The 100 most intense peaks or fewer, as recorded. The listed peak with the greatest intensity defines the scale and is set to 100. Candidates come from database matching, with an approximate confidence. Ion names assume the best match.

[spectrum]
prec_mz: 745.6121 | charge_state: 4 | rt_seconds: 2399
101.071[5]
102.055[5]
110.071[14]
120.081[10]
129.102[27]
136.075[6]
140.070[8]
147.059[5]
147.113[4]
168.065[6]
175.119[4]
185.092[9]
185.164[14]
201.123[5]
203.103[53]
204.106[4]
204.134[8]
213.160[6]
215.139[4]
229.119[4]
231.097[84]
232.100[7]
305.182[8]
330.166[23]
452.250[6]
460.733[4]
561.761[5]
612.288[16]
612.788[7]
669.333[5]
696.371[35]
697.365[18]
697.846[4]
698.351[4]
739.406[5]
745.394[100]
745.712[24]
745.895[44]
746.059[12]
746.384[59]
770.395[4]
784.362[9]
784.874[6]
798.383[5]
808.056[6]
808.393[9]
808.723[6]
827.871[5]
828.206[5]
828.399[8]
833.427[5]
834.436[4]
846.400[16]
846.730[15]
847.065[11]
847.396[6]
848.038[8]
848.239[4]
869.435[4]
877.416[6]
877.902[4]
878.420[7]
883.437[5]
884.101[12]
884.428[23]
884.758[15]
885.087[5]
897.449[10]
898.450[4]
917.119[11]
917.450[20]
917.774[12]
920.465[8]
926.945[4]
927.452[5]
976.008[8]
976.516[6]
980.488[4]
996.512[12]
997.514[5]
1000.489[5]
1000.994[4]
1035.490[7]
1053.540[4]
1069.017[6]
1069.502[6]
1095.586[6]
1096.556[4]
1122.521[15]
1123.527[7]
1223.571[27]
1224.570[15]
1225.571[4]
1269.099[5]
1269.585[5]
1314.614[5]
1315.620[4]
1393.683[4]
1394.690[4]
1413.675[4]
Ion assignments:
b2 231.10
a2 203.10
y6 696.37
y1-H2O 129.10
y11 1223.57
y24(3+) 13C 884.43
b3 330.17
y25(3+) 13C 917.45
y11(2+) 612.29
y23(3+) 846.40
y24(3+) 13C2 884.76
y23(3+) 13C 846.73
y11 13C 1224.57
y10 1122.52
internal VI-CO 185.16
imm(H) 110.07
y24(3+) 884.10
y23(3+) 13C2 847.07
y25(3+) 917.12
imm(F) 120.08
y14(2+) 784.36
y22(3+) 13C 808.39
y3 305.18
y8 920.47
y2 204.13
y11(2+) 13C 612.79
y10 13C 1123.53
b2 13C 232.10
y9 1035.49
internal VI 213.16
y16(2+) 877.42
y22(3+) 808.06
y4 452.25
y22(3+) 13C2 808.72
y23(3+) 13C3 847.40
y19(2+) 1069.02
b14-H2O(2+) 784.87
y7 833.43
y10(2+) 561.76
y17(2+) 13C 927.45
internal EV-CO 201.12
y15(2+) 827.87
y23(2+) 1269.10
y18(2+) 1000.49
y24(3+) 13C3 885.09
imm(E) 102.06
b13-H2O(2+) 697.85
y13 1393.68
y17(2+) 926.95
b9 980.49
y11 13C2 1225.57
y13 13C 1394.69
y7 13C 834.44
y18(2+) 13C 1000.99
a2 13C 204.11
y8(2+) 460.73
b13-H2O(2+) 13C 698.35
internal EV 229.12
internal IT 215.14
y1 147.11
Top candidate: TEVIDGVEHFVVSC(+71.04)GITSDSHPFFTGK
P(correct): 90%
Alternatives: none close
Mods: propionamide on C14
Theoretical neutral mass: 2978.4120 Da
Mass error: +2.4 ppm
Matched intensity: 60%
Bonds covered: 21 of 26
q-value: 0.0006

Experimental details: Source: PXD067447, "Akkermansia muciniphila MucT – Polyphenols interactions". The sample was obtained from Akkermansia muciniphila ATCC BAA-835. Conditions of this sample: strain: MucT (ATCC BAA-835); material: cells; medium: basal medium; treatment: vehicle control; time: 12 h. Proteins were digested with trypsin. Spectra were acquired by HCD fragmentation; the instrument was Orbitrap Exploris 480.